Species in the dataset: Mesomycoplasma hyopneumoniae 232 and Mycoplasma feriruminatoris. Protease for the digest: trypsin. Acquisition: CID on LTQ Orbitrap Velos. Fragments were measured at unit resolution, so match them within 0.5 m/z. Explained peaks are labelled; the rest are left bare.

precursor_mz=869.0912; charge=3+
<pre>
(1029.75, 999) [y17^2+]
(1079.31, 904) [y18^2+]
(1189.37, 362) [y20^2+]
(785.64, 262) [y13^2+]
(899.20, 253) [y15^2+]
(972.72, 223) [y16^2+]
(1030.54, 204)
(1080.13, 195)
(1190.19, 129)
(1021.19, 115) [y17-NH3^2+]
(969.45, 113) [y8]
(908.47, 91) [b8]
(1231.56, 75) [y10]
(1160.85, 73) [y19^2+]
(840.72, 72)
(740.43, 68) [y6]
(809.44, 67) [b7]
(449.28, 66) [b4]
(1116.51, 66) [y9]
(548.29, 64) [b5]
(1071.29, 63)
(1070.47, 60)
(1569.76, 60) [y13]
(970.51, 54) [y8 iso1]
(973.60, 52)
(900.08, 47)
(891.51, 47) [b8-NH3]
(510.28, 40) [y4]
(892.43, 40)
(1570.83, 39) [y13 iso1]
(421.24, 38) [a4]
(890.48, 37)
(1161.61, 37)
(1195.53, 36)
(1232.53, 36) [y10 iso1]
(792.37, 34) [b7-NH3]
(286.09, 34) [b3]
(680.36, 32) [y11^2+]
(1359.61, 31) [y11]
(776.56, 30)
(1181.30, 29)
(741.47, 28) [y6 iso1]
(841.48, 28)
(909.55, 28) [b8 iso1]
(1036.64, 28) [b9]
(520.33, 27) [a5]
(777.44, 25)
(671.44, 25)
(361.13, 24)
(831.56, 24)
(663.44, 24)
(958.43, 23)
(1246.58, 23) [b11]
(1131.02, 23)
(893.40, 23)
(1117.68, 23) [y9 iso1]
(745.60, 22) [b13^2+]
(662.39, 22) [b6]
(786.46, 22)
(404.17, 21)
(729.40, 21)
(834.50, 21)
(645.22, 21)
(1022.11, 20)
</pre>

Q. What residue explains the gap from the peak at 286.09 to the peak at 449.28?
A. Peak-to-peak difference 163.19; matches tyrosine (Y), residue mass 163.06.

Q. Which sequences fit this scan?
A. DLGYVNFVKPIQDFNDTEYEAK (almost certain, 99%)

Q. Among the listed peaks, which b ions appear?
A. b3, b4, b5, b6, b7, b8, b9, b11 and b13.

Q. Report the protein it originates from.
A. LppA family lipoprotein (mhp682, Q5ZZM5, Mesomycoplasma hyopneumoniae), residues 184 to 205.

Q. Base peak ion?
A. Ion: y17^2+. m/z: 1029.75. Corresponds to the last 17 residues (NFVKPIQDFNDTEYEAK), charge 2+.

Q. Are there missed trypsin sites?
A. No site was missed.